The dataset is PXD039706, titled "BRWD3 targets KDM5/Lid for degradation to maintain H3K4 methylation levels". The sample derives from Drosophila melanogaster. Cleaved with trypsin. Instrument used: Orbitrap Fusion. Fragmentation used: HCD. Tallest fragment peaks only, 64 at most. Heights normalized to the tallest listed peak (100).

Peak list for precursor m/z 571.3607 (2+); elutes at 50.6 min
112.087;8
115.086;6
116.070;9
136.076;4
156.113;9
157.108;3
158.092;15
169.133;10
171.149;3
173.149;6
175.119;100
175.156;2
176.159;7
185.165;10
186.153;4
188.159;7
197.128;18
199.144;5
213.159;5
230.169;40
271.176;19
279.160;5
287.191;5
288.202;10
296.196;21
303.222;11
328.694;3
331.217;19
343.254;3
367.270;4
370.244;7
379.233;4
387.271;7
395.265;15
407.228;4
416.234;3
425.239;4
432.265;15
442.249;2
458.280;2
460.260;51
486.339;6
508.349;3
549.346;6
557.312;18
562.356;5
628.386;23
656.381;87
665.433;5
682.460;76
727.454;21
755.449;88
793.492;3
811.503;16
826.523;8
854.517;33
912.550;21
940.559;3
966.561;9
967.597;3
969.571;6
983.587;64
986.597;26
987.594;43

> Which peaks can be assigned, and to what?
[(112.087, "immonium R-NH3"), (157.108, "y1-H2O"), (158.092, "y1-NH3"), (169.133, "internal-PV-CO"), (171.149, "internal-VV-CO"), (175.119, "y1"), (185.165, "internal-VI-CO"), (197.128, "internal-PV"), (199.144, "internal-VV"), (213.159, "internal-VI"), (230.169, "tag ion"), (271.176, "y2-NH3"), (288.202, "y2"), (296.196, "internal-PVV"), (303.222, "a1"), (331.217, "b1"), (370.244, "y3-NH3"), (387.271, "y3"), (395.265, "internal-PVVV"), (425.239, "internal-EPVV"), (432.265, "a2"), (442.249, "b2-H2O"), (460.260, "b2"), (486.339, "y4"), (508.349, "internal-PVVVI"), (557.312, "b3"), (562.356, "p-H2O^2"), (628.386, "a4"), (656.381, "b4"), (665.433, "y6-NH3"), (682.460, "y6"), (727.454, "a5"), (755.449, "b5"), (793.492, "y7-H2O"), (811.503, "y7"), (826.523, "a6"), (854.517, "b6"), (967.597, "b7")]

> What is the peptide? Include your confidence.
(+229.16)-TEPVVVIR
Confidence in the match: firm, 99%